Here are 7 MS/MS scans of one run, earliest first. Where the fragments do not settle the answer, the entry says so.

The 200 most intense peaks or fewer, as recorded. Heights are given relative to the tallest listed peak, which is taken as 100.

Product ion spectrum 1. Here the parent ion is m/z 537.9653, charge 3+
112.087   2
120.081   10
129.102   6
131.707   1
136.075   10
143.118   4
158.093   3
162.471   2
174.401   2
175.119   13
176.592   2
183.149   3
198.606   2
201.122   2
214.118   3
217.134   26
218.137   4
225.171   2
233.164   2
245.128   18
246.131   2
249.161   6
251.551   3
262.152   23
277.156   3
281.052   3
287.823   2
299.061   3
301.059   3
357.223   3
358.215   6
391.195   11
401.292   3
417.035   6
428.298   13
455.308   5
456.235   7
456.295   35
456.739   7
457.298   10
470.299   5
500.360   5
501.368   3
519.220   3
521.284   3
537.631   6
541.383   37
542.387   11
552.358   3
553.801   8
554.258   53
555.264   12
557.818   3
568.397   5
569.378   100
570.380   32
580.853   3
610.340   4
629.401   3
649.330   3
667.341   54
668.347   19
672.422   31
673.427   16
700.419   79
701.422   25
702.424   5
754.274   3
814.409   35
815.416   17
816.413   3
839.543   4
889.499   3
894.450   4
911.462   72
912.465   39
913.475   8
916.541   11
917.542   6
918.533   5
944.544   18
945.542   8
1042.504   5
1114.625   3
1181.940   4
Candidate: RISVIMPFLYESR via the M+1 peak (prob. 99%)
Marked peaks:
R-NH3 immonium	112.087
F immonium	120.081
Y immonium	136.075
y1-NH3	158.093
y1	175.119
internal-IS	201.122
y2-NH3	245.128
y2-NH3 isotope	246.131
internal-LY-CO	249.161
y2	262.152
internal-LY	277.156
b3	357.223
internal-PFL	358.215
y3	391.195
a4	428.298
y7^2	456.235
b4	456.295
y7^2 isotope	456.739
b4 isotope	457.298
precursor^3	537.631
a5	541.383
a5 isotope	542.387
y4	554.258
y4 isotope	555.264
b5	569.378
b5 isotope	570.380
y5-H2O	649.330
y5	667.341
y5 isotope	668.347
a6	672.422
a6 isotope	673.427
b6	700.419
b6 isotope	701.422
b6 2nd isotope	702.424
y6	814.409
y6 isotope	815.416
y6 2nd isotope	816.413
y7	911.462
y7 isotope	912.465
y7 2nd isotope	913.475
a8	916.541
a8 isotope	917.542
b8	944.544
b8 isotope	945.542
y8	1042.504

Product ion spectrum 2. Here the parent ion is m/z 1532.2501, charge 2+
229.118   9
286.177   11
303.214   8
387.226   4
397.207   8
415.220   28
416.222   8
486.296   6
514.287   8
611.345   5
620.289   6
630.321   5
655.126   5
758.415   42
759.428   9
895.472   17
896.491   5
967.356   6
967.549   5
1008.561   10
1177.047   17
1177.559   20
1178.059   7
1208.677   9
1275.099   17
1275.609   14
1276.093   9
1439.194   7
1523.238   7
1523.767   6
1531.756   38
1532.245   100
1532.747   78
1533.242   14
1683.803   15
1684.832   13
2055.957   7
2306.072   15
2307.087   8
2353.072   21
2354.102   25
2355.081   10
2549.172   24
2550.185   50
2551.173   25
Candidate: SVVEVPVPAEWADC(+57.02)GEESLLHPVSGDRK via the M+1 peak (prob. 90%)
Marked peaks:
internal-VE	229.118
b3	286.177
y2	303.214
a4	387.226
b4-H2O	397.207
b4	415.220
b4 isotope	416.222
a5	486.296
b5	514.287
b6	611.345
y7	758.415
y8	895.472
y9	1008.561
y21^2	1177.047
y11	1208.677
y23^2	1275.099
y23^2 isotope	1275.609
precursor-NH3^2	1523.238
y14	1523.767
precursor^2	1531.756
precursor^2 isotope	1532.245
precursor^2 2nd isotope	1532.747
precursor^2 3rd isotope	1533.242
y15	1683.803
y18	2055.957
y21	2353.072
y23	2549.172
y23 isotope	2550.185
y23 2nd isotope	2551.173

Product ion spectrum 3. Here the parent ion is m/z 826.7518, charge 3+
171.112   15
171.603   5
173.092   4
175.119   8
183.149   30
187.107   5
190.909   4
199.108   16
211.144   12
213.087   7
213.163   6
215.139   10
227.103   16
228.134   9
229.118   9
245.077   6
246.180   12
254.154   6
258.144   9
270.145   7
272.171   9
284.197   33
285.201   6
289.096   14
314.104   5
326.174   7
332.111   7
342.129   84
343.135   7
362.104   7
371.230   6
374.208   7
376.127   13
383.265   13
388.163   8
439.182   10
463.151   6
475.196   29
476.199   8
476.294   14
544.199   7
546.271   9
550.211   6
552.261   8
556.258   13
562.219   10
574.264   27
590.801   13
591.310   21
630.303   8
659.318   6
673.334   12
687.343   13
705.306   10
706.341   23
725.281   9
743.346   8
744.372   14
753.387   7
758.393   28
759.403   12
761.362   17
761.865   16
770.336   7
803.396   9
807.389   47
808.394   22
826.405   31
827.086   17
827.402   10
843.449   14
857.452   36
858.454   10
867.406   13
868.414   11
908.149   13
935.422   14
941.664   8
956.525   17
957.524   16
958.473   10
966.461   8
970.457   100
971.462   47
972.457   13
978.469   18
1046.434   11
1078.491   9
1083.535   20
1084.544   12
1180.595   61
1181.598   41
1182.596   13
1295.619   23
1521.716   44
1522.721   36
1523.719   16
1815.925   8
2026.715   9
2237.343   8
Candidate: GLIVSC(+57.02)QVVPEDPIYTDDMVVK via the M+1 peak (prob. 99%)
Marked peaks:
b2	171.112
internal-PI-CO	183.149
internal-VS	187.107
internal-PE-CO	199.108
internal-PI	211.144
internal-DP	213.087
internal-PE	227.103
internal-QV	228.134
internal-ED	245.077
y2	246.180
b3	284.197
b3 isotope	285.201
internal-C(+57.02)Q	289.096
internal-VPE	326.174
internal-TDD	332.111
internal-PED	342.129
internal-PED isotope	343.135
internal-DDM	362.104
internal-PIY	374.208
internal-SC(+57.02)Q	376.127
b4	383.265
internal-C(+57.02)QV	388.163
internal-PEDP	439.182
internal-TDDM	463.151
internal-VSC(+57.02)Q	475.196
internal-VSC(+57.02)Q isotope	476.199
y4	476.294
y10^2	590.801
y5	591.310
internal-PIYTDD	705.306
y6	706.341
b7	758.393
b7 isotope	759.403
y13^2	761.362
y13^2 isotope	761.865
y7	807.389
y7 isotope	808.394
b8	857.452
b8 isotope	858.454
b9	956.525
b9 isotope	957.524
y8	970.457
y8 isotope	971.462
y8 2nd isotope	972.457
y9	1083.535
y9 isotope	1084.544
y10	1180.595
y10 isotope	1181.598
y10 2nd isotope	1182.596
y11	1295.619
y13	1521.716
y13 isotope	1522.721
y13 2nd isotope	1523.719

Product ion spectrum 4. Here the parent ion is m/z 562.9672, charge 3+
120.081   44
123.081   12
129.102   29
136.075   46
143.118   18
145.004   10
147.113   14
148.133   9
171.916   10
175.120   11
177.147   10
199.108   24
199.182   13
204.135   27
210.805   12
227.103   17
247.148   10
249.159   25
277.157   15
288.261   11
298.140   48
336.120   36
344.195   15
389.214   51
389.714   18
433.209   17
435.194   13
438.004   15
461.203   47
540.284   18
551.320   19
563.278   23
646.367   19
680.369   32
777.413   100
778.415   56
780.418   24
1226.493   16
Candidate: IYGDVFTIPEAYIGK via the M+1 peak (prob. 90%)
Marked peaks:
F immonium	120.081
y1-H2O	129.102
Y immonium	136.075
y1	147.113
internal-PE-CO	199.108
y2	204.135
internal-PE	227.103
a2	249.159
b2	277.157
internal-PEA	298.140
internal-YGD	336.120
y7^2	389.214
y7^2 isotope	389.714
internal-PEAY	461.203
y5	551.320
y6	680.369
y7	777.413
y7 isotope	778.415

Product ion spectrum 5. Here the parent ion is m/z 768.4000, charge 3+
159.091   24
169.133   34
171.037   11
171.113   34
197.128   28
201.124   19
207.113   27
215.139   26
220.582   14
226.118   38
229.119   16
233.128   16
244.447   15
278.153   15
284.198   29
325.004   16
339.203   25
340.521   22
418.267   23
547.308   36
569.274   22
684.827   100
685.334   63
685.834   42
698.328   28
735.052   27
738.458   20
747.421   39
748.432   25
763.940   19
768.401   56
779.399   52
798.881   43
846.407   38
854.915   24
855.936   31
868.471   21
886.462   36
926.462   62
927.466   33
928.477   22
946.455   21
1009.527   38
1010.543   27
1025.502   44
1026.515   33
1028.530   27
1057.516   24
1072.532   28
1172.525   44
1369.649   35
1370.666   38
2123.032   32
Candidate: GILYFPQINTEYDSIEGTIK via the M+2 peak (prob. 85%)
Marked peaks:
b2	171.113
y4-NH3^2	201.124
b3	284.198
internal-PQI	339.203
y4	418.267
y5	547.308
y10-NH3^2	569.274
y7	747.421
y18-NH3^2	1057.516
y12	1369.649

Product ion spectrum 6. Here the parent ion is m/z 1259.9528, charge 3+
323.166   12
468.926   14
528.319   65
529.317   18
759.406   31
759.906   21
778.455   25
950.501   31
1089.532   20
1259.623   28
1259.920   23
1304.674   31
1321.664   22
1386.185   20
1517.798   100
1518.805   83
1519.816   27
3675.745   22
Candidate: YNM(+15.99)VQDLKDGGTFLLNC(+57.02)SWPVEEIGDHLPGQVK via the M+2 peak (prob. 55%)
Marked peaks:
y5	528.319
y5 isotope	529.317
y14^2	759.406
y14^2 isotope	759.906
y7	778.455
y9	950.501
y19^2	1089.532
y12	1321.664
y14	1517.798
y14 isotope	1518.805
y14 2nd isotope	1519.816

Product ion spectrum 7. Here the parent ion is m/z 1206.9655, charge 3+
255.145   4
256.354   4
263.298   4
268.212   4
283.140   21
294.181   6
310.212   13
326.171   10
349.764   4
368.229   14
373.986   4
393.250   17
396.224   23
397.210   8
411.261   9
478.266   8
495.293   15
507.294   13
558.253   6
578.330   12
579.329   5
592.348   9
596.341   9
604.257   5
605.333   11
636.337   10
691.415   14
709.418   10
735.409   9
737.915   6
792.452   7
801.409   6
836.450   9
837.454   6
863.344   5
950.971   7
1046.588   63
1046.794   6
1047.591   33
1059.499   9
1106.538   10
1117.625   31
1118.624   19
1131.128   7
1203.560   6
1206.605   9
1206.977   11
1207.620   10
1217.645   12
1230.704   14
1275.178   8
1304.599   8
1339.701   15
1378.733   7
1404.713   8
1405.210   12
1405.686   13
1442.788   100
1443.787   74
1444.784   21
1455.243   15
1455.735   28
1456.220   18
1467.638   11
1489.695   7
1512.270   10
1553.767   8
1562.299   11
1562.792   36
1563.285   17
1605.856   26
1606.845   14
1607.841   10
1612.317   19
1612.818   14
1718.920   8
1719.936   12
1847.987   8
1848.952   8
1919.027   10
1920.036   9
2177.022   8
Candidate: ANPIVTITMEN(+0.98)GDTIKAELYPDIAPITVENFVK via the M+1 peak (prob. 90%)
Marked peaks:
a3	255.145
b3	283.140
internal-PIV	310.212
internal-PDI	326.171
a4	368.229
y3	393.250
b4	396.224
internal-PDIA	397.210
internal-PIVT	411.261
b5-NH3	478.266
b5	495.293
y4	507.294
b6-H2O	578.330
b6-H2O isotope	579.329
b6	596.341
y5	636.337
b7-H2O	691.415
b7	709.418
y6	735.409
b8-H2O	792.452
y7	836.450
y7 isotope	837.454
y9	1046.588
y9 isotope	1047.591
y10	1117.625
y10 isotope	1118.624
y20^2	1131.128
y11	1230.704
y25^2	1404.713
y25^2 isotope	1405.210
y13	1442.788
y13 isotope	1443.787
y13 2nd isotope	1444.784
y26^2	1455.243
y26^2 isotope	1455.735
b15-H2O	1553.767
y28^2	1562.299
y28^2 isotope	1562.792
y28^2 2nd isotope	1563.285
y14	1605.856
y14 isotope	1606.845
y14 2nd isotope	1607.841
y15	1718.920
y15 isotope	1719.936
y16	1847.987
y17	1919.027
y17 isotope	1920.036

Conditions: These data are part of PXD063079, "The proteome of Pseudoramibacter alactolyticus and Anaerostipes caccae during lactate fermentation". Species listed for the study: Anaerostipes caccae and Pseudoramibacter alactolyticus. Proteomics of the chain-elongating bacteria Pseudoramibacter alactolyticus and Anaerostipes caccae grown on lactate with added acetate. For P. alactolyticus, the effect of leaving out acetate on the soluble proteome was also tested by comparing cultures grown on lactate with and without acetate. Recorded for this sample: material: cells; time: mid-exponential phase. Proteolysis was carried out with trypsin. Recorded with HCD fragmentation (instrument: Q Exactive).